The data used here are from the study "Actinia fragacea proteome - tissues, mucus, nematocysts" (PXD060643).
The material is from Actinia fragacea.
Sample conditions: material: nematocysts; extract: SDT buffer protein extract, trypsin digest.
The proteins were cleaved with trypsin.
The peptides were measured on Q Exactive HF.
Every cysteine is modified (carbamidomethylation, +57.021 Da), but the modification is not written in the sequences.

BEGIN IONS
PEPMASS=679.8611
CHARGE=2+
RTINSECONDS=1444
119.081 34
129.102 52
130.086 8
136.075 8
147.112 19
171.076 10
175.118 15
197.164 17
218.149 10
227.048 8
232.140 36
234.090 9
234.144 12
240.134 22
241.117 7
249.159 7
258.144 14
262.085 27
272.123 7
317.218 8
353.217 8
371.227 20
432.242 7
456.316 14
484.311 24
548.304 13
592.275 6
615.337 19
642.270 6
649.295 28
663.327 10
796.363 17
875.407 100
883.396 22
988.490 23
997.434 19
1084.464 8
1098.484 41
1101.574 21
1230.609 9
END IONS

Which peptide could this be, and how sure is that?
- KEILPDDGTGVSK	secure, 99%

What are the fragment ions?
129.102  y(1)-H2O
130.086  y(1)-NH3
147.112  y(1)
234.144  y(2)
240.134  b(2)-H2O
241.117  b(2)-NH3
258.144  b(2)
353.217  b(3)-H2O
371.227  b(3)
456.316  a(4)
484.311  b(4)
548.304  y(6)
663.327  y(7)
875.407  y(9)
988.490  y(10)
1101.574  y(11)
1230.609  y(12)

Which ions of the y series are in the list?
y1, y2, y6, y7, y9, y10, y11 and y12.

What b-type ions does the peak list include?
b2, b3 and b4.

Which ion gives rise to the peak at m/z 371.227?
Ion: b(3). m/z: 371.227. Corresponds to the first 3 residues (KEI), charge 1+.